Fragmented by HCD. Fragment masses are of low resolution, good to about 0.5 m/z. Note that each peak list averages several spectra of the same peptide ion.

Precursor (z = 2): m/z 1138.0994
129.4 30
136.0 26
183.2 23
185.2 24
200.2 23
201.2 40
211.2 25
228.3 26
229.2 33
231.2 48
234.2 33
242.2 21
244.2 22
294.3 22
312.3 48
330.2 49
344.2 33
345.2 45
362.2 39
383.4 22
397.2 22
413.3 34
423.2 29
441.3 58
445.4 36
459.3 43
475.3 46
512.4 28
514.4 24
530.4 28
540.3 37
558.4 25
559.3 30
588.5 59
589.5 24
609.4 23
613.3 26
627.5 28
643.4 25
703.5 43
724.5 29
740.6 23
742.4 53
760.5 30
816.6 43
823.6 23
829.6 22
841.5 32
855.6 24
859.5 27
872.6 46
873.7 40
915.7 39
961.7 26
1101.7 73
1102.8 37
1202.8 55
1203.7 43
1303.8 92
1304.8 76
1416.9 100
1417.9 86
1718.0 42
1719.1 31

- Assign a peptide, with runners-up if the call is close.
  EVTEVDSVLTTGEVLDLIQSK
Conf.: very strong

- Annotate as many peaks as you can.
  * 1416.9 = y13+
* 1303.8 = y12+
* 1417.9 = y13+ isotope
* 1304.8 = y12+ isotope
* 1101.7 = y10+
* 588.5 = y5+
* 441.3 = b4-H2O+
* 1202.8 = y11+
* 742.4 = b7-H2O+
* 330.2 = b3+
* 312.3 = b3-H2O+
* 475.3 = y4+
* 345.2 = y3-NH3+
* 1203.7 = y11+ isotope
* 459.3 = b4+
* 703.5 = y6+
* 816.6 = y7+
* 1718.0 = y16+
* 201.2 = a2+
* 362.2 = y3+
* 915.7 = y8+
* 1102.8 = y10+ isotope
* 540.3 = b5-H2O+
* 229.2 = b2+
* 234.2 = y2+
* 841.5 = b8-H2O+
* 1719.1 = y16+ isotope
* 760.5 = b7+
* 530.4 = a5+
* 859.5 = b8+
* 211.2 = b2-H2O+
* 558.4 = b5+
* 589.5 = y5+ isotope

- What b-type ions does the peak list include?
  b2, b3, b4, b5, b7 and b8.